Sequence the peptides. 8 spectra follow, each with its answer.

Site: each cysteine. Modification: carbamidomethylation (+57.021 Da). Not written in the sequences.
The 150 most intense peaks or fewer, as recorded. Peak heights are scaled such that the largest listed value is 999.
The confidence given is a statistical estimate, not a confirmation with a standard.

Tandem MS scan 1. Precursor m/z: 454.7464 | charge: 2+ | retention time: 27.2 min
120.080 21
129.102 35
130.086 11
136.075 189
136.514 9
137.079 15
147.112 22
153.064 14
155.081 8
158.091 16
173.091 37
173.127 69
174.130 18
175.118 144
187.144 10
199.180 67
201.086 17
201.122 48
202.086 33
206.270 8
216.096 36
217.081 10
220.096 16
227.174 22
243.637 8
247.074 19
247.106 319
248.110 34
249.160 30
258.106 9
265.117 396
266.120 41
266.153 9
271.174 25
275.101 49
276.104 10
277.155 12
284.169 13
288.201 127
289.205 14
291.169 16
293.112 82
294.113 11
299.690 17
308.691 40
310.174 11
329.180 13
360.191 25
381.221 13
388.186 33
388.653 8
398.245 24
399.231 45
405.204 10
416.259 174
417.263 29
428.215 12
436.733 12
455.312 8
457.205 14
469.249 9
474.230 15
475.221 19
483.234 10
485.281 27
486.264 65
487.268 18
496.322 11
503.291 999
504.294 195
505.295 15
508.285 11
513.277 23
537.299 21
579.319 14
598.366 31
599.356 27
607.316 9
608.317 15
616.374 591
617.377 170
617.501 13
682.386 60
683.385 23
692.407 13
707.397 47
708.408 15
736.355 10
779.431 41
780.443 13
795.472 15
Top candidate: EYLSQLR
Probability: 0.99
Calculated mass: 907.4763 Da
From protein: Importin N-terminal domain-containing protein (xpo-1, Q23089)
Organism: Caenorhabditis elegans
Interpreted peaks:
y4	503.291
y5	616.374
a2	265.117
y4 13C	504.294
Imm-Y	136.075
y3	416.259
y5 13C	617.377
y1	175.118
y2	288.201
b2	293.112
int(LS-CO)	173.127
y4-NH3	486.264
b2-H2O	275.101
int(LS)	201.122
y3-NH3	399.231
a2 13C	266.120
y6	779.431
y5++	308.691
int(SQ)	216.096
b3-H2O	388.186
y5-H2O	598.366
int(YL-CO)	249.160
y3 13C	417.263
y4-H2O	485.281
y2-NH3	271.174
b4-H2O	475.221
y4-NH3 13C	487.268
int(LS-CO) 13C	174.130
y1-NH3	158.091
y4 13C2	505.295
Imm-Y 13C	137.079
y2 13C	289.205
int(LSQ)	329.180
int(YL)	277.155
b2 13C	294.113
b2-H2O 13C	276.104
y4-NH3++	243.637

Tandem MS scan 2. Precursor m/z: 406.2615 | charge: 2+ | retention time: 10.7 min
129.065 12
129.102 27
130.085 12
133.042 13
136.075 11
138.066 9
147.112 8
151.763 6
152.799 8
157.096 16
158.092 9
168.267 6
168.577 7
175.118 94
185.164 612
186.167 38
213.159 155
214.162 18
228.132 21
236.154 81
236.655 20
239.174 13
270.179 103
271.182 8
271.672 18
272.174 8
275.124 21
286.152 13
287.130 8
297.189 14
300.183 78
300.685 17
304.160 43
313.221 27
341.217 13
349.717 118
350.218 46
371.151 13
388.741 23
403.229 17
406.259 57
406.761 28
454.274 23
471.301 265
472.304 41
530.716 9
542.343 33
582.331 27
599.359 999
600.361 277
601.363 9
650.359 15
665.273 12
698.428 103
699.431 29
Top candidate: LVGAPAKR
Probability: 0.99
Calculated mass: 810.5076 Da
From protein: Heat shock protein hsp-6 (hsp-6, P11141)
Organism: Caenorhabditis elegans
Interpreted peaks:
y6	599.359
a2	185.164
y6 13C	600.361
y4	471.301
b2	213.159
y7++	349.717
y7	698.428
b3	270.179
y1	175.118
y4++	236.154
y6++	300.183
p++	406.259
y7++ 13C	350.218
y4 13C	472.304
a2 13C	186.167
y5	542.343
y7 13C	699.431
p++ 13C	406.761
a4	313.221
y6-NH3	582.331
int(VG-CO)	129.102
y4-NH3	454.274
int(VGA)	228.132
y4++ 13C	236.655
b2 13C	214.162
y5++	271.672
y6++ 13C	300.685
int(VG)	157.096
int(PAK)	297.189
b4	341.217
int(GA)	129.065
y6 13C2	601.363
y1-NH3	158.092
b3 13C	271.182
y5++ 13C	272.174

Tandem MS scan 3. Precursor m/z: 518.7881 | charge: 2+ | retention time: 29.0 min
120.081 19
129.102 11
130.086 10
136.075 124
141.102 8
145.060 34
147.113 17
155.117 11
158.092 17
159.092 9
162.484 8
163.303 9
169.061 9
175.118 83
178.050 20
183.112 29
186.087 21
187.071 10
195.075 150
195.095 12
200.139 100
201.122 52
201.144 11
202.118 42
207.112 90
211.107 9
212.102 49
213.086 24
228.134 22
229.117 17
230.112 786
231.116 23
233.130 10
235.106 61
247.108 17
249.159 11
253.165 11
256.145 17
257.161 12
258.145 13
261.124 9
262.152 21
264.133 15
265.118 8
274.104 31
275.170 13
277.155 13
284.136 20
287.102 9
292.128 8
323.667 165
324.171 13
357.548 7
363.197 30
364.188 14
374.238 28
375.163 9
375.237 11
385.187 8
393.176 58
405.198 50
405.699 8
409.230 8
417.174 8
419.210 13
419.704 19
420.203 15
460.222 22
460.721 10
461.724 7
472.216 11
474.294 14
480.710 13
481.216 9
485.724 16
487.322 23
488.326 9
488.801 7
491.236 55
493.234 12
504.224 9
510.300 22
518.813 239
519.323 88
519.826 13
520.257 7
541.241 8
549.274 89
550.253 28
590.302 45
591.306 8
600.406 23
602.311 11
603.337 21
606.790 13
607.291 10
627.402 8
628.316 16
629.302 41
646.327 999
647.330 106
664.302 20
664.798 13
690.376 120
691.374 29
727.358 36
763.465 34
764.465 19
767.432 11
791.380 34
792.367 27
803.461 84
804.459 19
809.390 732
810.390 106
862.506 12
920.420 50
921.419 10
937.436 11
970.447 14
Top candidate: SGEYLIVQK
Probability: 0.90
Calculated mass: 1035.5601 Da
From protein: tRNA (adenine(58)-N(1))-methyltransferase non-catalytic subunit TRM6 (trmt-6, Q94416)
Organism: Caenorhabditis elegans
Interpreted peaks:
Imm-Y	136.075
b2	145.060
y6	763.465
b3	274.104
b5	550.253
y3	374.238
y5	600.406
y4	487.322
y6 13C	764.465
y1	147.113
y2-NH3	258.145
y2	275.170
y2-H2O	257.161
y1-H2O	129.102
y1-NH3	130.086
y4 13C	488.326

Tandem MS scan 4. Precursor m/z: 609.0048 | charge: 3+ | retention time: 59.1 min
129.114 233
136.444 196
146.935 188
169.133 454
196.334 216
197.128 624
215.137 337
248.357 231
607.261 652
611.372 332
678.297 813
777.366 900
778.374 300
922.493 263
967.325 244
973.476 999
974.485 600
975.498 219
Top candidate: EIAALLQIPVVAGTCNR
Probability: 0.90
Calculated mass: 1823.9928 Da
From protein: Eukaryotic translation initiation factor 6 (eif-6, O62106)
Organism: Caenorhabditis elegans
Interpreted peaks:
y9	973.476
y7	777.366
y6	678.297
y5	607.261
int(PV)	197.128
y9 13C	974.485
int(PV-CO)	169.133
a2	215.137
b6	611.372
y7 13C	778.374
Imm-R	129.114

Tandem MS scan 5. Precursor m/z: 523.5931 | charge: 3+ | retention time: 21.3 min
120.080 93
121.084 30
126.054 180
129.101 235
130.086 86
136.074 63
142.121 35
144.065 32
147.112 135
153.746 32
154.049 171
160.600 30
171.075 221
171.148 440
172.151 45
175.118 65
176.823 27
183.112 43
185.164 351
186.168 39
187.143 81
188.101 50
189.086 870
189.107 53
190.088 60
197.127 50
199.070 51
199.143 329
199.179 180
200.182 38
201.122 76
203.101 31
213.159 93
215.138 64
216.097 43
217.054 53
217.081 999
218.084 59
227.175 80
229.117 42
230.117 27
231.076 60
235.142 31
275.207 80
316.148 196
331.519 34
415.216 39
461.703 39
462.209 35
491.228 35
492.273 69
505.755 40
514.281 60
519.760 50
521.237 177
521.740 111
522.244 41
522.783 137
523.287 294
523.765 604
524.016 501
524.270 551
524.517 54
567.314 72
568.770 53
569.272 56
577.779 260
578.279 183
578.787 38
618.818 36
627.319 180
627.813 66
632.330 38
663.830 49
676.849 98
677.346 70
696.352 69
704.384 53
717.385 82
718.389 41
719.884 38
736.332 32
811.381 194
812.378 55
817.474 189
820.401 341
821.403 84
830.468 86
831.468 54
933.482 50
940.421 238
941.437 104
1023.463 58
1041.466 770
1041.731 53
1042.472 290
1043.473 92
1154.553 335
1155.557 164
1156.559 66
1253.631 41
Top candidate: SEVVITEDEEYKK
Probability: 0.99
Calculated mass: 1567.7617 Da
From protein: Acetyl-CoA C-acetyltransferase (CELE_T02G5.7, Q22101)
Organism: Caenorhabditis elegans
Interpreted peaks:
b2	217.081
a2	189.086
y8	1041.466
int(VV-CO)	171.148
int(VI-CO)	185.164
y9	1154.553
int(VV)	199.143
y8 13C	1042.472
y9++	577.779
y7	940.421
y1-H2O	129.101
b3	316.148
y6	811.381
y9++ 13C	578.279
y10++	627.319
y8++	521.237
y9 13C	1155.557
y1	147.112
y8++ 13C	521.740
y11++	676.849
int(VI)	213.159
y8 13C2	1043.473
y1-NH3	130.086
int(IT-CO)	187.143
y2	275.207
int(EV-CO)	201.122
y4	567.314
y11++ 13C	677.346
y5	696.352
y9 13C2	1156.559
int(IT)	215.138
Imm-Y	136.074
a2 13C	190.088
b2 13C	218.084
y8-H2O	1023.463
y9-NH3++	569.272
y6 13C	812.378
y9-H2O++	568.770
b2-H2O	199.070
int(IT-H2O)	197.127
int(VV-CO) 13C	172.151
int(EV)	229.117
y10	1253.631
y8++ 13C2	522.244
b4	415.216
int(VI-CO) 13C	186.168

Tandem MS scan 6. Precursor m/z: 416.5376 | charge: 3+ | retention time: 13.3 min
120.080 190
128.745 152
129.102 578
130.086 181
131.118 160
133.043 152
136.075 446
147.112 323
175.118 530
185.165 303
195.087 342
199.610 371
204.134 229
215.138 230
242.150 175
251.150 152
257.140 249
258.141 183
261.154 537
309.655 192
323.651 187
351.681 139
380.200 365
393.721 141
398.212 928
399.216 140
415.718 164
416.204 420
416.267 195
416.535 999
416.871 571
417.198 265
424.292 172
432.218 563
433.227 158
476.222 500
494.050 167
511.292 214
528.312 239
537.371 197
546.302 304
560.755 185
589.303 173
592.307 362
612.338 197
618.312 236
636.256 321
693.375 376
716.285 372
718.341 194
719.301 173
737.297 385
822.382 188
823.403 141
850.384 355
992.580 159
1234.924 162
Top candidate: GRFDCTIHGGK
Probability: 0.99
Calculated mass: 1246.5877 Da
From protein: BTB domain-containing protein (ivns-1, Q21854)
Organism: Caenorhabditis elegans
Interpreted peaks:
p+++	416.535
y4	398.212
y1-H2O	129.102
p+++ 13C	416.871
y3	261.154
b4	476.222
b6	737.297
y4++	199.610
y4-H2O	380.200
b7	850.384
y1	147.112
b5	636.256
y2	204.134
y5	511.292
y6	612.338
Imm-F	120.080
y1-NH3	130.086
Imm-C(cam)	133.043
y4 13C	399.216

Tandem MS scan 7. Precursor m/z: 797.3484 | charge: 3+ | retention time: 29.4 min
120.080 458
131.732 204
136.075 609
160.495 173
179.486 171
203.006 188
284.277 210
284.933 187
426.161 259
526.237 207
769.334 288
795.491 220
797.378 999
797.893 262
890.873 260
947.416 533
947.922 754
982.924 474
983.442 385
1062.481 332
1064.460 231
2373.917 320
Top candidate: FDYALQDNENRENYENEAR
Probability: 0.90
Calculated mass: 2389.0207 Da
From protein: CULT domain-containing protein (CELE_M18.6, Q21558)
Organism: Caenorhabditis elegans
Interpreted peaks:
y15++ 13C	947.922
Imm-Y	136.075
y15++	947.416
y16++	982.924
Imm-F	120.080
y12++	769.334
y14++	890.873
b3	426.161
y17++	1064.460

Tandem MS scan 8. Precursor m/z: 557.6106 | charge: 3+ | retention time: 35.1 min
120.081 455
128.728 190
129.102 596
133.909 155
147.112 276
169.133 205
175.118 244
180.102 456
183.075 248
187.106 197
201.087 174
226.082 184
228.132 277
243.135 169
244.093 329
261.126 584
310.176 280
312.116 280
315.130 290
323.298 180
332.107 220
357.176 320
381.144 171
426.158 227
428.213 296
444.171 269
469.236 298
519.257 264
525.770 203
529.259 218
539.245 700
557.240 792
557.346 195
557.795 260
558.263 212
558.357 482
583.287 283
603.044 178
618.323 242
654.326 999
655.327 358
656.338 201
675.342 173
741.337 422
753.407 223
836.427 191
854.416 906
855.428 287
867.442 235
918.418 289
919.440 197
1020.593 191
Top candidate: KNFEVGENVACIYK
Probability: 0.99
Calculated mass: 1669.8134 Da
From protein: Mortality factor related protein 1 (mrg-1, A7DTF0)
Organism: Caenorhabditis elegans
Interpreted peaks:
y5	654.326
y1-H2O	129.102
Imm-F	120.081
y5 13C	655.327
b8	918.418
y4	583.287
y2	310.176
y1	147.112
b4	519.257
b5	618.323
y7	867.442
y6	753.407
b6	675.342

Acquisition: Taxonomy: Caenorhabditis elegans. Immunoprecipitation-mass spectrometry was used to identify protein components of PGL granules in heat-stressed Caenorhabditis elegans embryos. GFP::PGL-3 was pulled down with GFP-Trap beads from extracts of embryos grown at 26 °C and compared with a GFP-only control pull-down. Conditions of this sample: material: embryos; treatment: heat stress (26 °C); extract: GFP-Trap immunoprecipitation. Proteolysis: trypsin. Which instrument and fragmentation? Orbitrap Exploris 480 and HCD.